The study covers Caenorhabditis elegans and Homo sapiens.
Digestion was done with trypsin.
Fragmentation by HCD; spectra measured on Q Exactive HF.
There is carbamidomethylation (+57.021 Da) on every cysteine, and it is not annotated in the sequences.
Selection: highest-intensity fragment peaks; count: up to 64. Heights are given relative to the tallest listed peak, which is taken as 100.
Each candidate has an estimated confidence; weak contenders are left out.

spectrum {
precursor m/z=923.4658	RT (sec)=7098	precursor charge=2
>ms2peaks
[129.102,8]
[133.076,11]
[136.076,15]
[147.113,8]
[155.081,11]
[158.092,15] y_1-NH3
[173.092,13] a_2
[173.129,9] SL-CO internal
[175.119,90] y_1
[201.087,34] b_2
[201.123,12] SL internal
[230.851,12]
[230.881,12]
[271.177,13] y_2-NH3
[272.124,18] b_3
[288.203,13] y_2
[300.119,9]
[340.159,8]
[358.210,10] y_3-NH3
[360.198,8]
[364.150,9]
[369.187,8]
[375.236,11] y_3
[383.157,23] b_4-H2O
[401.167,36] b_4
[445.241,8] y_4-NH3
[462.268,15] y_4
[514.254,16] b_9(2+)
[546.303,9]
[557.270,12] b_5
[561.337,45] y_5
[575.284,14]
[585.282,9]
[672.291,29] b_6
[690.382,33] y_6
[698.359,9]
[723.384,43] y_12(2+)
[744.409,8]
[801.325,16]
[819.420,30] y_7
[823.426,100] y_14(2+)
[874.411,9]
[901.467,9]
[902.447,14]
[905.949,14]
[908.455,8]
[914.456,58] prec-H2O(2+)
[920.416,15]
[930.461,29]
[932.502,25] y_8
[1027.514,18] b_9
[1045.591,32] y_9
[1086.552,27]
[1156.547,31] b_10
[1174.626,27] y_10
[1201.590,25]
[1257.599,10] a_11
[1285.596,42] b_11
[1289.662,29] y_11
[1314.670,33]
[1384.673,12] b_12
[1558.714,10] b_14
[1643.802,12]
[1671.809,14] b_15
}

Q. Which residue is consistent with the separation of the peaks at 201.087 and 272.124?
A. The difference is 71.037, which corresponds to alanine (A), residue mass 71.037.

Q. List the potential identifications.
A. AEAERDELIEEVSSLR
Match probability: 99%

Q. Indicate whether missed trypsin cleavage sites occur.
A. 1, C-terminal to R5.

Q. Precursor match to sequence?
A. Since the calculated m/z is 923.4631, the error works out to +3.0 ppm.

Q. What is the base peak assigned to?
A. Peak at m/z 823.426, assigned y_14(2+): the last 14 residues (AERDELIEEVSSLR), charge 2+.

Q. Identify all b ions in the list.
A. b2, b3, b4, b5, b6, b9, b10, b11, b12, b14 and b15.